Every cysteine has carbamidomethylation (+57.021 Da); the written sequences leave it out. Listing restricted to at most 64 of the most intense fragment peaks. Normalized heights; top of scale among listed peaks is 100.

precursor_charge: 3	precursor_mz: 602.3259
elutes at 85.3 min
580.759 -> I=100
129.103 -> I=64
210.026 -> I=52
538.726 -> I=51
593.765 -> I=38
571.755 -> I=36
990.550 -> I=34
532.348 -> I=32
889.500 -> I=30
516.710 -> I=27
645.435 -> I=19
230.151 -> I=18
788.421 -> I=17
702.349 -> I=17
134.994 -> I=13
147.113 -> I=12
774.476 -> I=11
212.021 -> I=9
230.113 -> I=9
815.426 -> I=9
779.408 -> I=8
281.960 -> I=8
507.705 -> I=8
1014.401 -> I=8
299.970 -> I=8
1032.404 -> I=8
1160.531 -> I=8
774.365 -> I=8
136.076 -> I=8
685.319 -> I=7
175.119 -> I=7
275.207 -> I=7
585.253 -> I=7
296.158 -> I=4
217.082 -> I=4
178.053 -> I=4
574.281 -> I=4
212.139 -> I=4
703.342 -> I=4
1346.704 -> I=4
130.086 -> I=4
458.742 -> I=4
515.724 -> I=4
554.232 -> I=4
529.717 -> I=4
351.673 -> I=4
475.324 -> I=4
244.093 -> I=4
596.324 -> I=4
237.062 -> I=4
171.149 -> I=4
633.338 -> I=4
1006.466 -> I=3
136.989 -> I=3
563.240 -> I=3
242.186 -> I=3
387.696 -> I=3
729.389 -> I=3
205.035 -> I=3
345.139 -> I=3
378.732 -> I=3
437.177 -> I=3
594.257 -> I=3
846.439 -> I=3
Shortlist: {"TKTQDQLTDELGSLKK": "99%"}
Matched intensity: 41%
Bond coverage: 12 of 15
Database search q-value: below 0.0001
Observed mass: 1803.956 Da
Order taken from the database: T1-K2, T3-Q4, S13-L14
Labelled peaks: {"y1-H2O": 129.103, "y1-NH3": 130.086, "y1": 147.113, "b2-H2O": 212.139, "b2": 230.151, "y2": 275.207, "int TQD": 345.139, "b6^2+": 351.673, "y7-H2O^2+": 378.732, "b8^2+": 458.742, "y4": 475.324, "y5": 532.348, "b5": 574.281, "prec-H2O^3+": 596.324, "y6": 645.435, "b6-NH3": 685.319, "b6": 702.349, "y13-NH3^2+": 729.389, "y7": 774.476, "y14-H2O^2+": 779.408, "y14^2+": 788.421, "b7": 815.426, "y8": 889.500, "y9": 990.550, "b10": 1160.531, "y12": 1346.704}

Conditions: Protease used: trypsin. Measurements were performed with Q Exactive as the instrument.